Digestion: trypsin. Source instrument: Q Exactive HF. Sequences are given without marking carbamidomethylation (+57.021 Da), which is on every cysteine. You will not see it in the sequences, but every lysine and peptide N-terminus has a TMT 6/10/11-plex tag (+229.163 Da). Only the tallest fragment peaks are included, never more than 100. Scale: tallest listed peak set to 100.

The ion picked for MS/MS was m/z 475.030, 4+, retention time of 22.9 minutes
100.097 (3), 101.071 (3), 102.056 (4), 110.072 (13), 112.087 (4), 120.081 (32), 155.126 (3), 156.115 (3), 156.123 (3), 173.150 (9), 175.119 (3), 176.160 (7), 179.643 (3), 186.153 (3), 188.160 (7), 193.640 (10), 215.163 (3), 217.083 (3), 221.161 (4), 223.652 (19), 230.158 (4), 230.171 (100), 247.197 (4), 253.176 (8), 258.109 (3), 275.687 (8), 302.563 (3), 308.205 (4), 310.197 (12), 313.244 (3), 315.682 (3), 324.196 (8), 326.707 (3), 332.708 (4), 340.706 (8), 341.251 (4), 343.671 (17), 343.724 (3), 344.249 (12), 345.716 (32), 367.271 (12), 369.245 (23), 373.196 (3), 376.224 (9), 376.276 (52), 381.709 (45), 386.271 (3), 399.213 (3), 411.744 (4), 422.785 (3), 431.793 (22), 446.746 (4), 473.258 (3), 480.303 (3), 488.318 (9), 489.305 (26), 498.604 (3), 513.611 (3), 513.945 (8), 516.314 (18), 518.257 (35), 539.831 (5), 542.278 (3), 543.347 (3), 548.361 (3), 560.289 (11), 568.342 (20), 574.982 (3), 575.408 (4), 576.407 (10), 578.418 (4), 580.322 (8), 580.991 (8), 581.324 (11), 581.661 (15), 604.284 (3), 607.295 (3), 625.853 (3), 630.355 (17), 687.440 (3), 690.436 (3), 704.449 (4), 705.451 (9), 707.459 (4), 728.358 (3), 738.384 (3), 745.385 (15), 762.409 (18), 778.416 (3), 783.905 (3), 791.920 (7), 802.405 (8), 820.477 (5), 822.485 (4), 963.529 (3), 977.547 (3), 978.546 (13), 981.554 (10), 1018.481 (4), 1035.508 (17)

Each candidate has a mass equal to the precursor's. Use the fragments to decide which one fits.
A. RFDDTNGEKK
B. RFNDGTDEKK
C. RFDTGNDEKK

RFNDGTDEKK, candidate B. The counts of b and y ions that match are 7 for A, 14 for B and 8 for C.

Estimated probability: 0.90
Marked peaks: 376.276 -> y1, 367.271 -> y2++, 431.793 -> y3++, 489.305 -> y4++, 539.831 -> y5++, 568.342 -> y6++, 625.853 -> y7++, 386.271 -> b1, 193.640 -> b1++, 324.196 -> b3++, 762.409 -> b4, 381.709 -> b4++, 1035.508 -> b7, 518.257 -> b7++, 422.785 -> y3-H2O++, 480.303 -> y4-H2O++, 516.314 -> b2-NH3, 630.355 -> b3-NH3, 315.682 -> b3-NH3++, 745.385 -> b4-NH3, 373.196 -> b4-NH3++, 802.405 -> b5-NH3, 1018.481 -> b7-NH3, 217.083 -> int TD, 102.056 -> imm. E, 112.087 -> imm. R-NH3, 120.081 -> imm. F, 230.171 -> tag ion